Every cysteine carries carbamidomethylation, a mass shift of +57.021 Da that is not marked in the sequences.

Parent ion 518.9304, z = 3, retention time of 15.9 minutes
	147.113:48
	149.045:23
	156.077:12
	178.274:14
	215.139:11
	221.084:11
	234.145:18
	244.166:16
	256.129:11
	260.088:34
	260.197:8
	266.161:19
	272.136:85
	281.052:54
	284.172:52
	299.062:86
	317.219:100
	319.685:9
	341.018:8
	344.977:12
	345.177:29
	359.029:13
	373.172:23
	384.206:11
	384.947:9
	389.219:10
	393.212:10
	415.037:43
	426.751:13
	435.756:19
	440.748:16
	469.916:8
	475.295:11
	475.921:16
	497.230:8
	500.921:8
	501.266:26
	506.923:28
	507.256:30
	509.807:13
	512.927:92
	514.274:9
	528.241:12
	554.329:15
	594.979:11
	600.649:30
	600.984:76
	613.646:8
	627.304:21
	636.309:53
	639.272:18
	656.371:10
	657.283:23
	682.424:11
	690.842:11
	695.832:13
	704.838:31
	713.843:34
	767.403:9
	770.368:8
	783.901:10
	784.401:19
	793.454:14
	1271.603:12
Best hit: EIRKEELEEDHK, high
Modifications: none | Theoretical neutral mass: 1553.7686 Da | Precursor mass error: +0.5 ppm | Matched intensity: 32% | Backbone bonds with an ion: 6 of 11 | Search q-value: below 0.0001 | Protein's organism: Homo sapiens
Fragment ions: 512.927 (precursor-H2O^3); 636.309 (b10^2); 284.172 (y2); 147.113 (y1); 704.838 (b11^2); 657.283 (y5); 627.304 (b10-H2O^2); 266.161 (y2-H2O); 639.272 (y5-H2O); 440.748 (b7-H2O^2); 695.832 (b11-H2O^2); 1271.603 (b10); 528.241 (y4); 384.206 (b6-H2O^2); 215.139 (a2); 393.212 (b6^2); 656.371 (b5); 319.685 (b5-H2O^2); 767.403 (b6-H2O); 514.274 (b8^2); 770.368 (y6)
Further peaks fit a co-eluting peptide: SPAVKPAAAPK/2 at m/z 518.81, with 244.166 (y2); 256.129 (b3); 554.329 (y6); 682.424 (y7); 793.454 (b9)

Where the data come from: Species in the dataset: Homo sapiens and Mus musculus. The sample: genotype: JMJD5 catalytically dead mutant. Digestion protease: trypsin. Spectra were acquired by HCD fragmentation; the instrument was Orbitrap Fusion Lumos.